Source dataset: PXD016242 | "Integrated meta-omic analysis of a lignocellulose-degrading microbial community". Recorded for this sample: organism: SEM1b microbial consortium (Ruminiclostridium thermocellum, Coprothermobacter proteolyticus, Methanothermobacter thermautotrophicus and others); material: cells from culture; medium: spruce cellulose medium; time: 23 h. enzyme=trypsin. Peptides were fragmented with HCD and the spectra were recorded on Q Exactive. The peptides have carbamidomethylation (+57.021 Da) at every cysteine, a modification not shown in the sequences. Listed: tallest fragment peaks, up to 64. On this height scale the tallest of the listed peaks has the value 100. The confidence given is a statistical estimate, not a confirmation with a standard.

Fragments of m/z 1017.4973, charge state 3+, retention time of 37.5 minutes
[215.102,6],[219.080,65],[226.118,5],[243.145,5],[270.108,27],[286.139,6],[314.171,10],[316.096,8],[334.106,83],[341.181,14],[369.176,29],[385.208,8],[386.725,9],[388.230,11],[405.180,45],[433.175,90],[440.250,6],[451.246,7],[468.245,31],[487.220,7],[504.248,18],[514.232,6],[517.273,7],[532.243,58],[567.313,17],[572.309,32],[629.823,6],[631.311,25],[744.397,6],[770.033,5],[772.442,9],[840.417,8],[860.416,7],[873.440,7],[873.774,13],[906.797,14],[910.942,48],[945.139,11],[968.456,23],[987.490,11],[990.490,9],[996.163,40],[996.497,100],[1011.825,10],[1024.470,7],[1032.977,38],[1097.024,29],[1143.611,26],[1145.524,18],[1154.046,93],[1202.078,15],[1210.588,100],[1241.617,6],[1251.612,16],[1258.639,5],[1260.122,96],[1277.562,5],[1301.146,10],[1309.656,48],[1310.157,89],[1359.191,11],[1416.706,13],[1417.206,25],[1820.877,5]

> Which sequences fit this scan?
{"M[Oxidation]ADVVVINKEDTANFEDIEEVRENVR": "very strong, 99%"}

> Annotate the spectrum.
mz,ion
388.230,y3
517.273,y4
772.442,y6
386.725,y6^2
451.246,y7^2
1143.611,y9
572.309,y9^2
1258.639,y10
629.823,y10^2
860.416,y14^2
1820.877,y15
910.942,y15^2
968.456,y16^2
1032.977,y17^2
1097.024,y18^2
1154.046,y19^2
1210.588,y20^2
1260.122,y21^2
1309.656,y22^2
1359.191,y23^2
1416.706,y24^2
219.080,b2
334.106,b3
433.175,b4
532.243,b5
631.311,b6
744.397,b7
1241.617,y10-NH3
1024.470,y17-NH3^2
1145.524,y19-NH3^2
1202.078,y20-NH3^2
1251.612,y21-NH3^2
1301.146,y22-NH3^2
270.108,b3-CH4SO
316.096,b3-H2O
369.176,b4-CH4SO
468.245,b5-CH4SO
514.232,b5-H2O
567.313,b6-CH4SO
405.180,a4
504.248,a5
996.163,precursor-CH4SO^3
1011.825,precursor-NH3^3
215.102,DV internal
243.145,NK internal
286.139,ADV internal
314.171,DVV internal
385.208,ADVV internal
996.497,precursor-CH4SO^3 13C
1310.157,y22^2 13C
1417.206,y24^2 13C

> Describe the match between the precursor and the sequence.
The calculated m/z is 1017.4960, so the error is +1.3 ppm.

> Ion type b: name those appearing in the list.
b2, b3, b4, b5, b6 and b7.